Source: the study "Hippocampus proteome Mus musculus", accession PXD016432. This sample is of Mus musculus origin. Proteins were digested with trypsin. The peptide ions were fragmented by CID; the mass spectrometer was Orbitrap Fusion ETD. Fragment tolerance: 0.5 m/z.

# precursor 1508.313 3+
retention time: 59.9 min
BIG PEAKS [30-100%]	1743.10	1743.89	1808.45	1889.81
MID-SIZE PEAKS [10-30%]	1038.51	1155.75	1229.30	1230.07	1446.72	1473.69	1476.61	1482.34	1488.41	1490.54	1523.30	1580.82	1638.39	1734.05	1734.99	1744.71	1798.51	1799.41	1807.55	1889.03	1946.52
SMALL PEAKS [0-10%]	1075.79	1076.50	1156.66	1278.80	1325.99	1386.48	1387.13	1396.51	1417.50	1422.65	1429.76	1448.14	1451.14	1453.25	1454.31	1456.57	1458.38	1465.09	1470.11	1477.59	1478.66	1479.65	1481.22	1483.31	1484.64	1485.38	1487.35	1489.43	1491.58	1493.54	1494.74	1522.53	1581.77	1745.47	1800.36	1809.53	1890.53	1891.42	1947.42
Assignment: FVAISDLYEPIDDGSESQVFC[+57.0215]SC[+57.0215]SYDATTHFETTC[+57.0215]N[+0.9840]DIK
Posterior probability: 65%
Lower-ranked matches: FVAISDLYEPIDDGSESQ[+0.9840]VFC[+57.0215]SC[+57.0215]SYDATTHFETTC[+57.0215]NDIK (prob. 15%)
The doubt is over which residue is modified.
Observed mass: 4521.917 Da
Interpreted peaks for the first candidate: y20^2+ (1229.30); y23^2+ (1386.48); y24^2+ (1451.14); y25^2+ (1494.74); y26^2+ (1523.30); y27^2+ (1580.82); y28^2+ (1638.39); y30^2+ (1743.10); y31^2+ (1807.55); b9 (1038.51); b13 (1478.66); b13 M+1 (1479.65)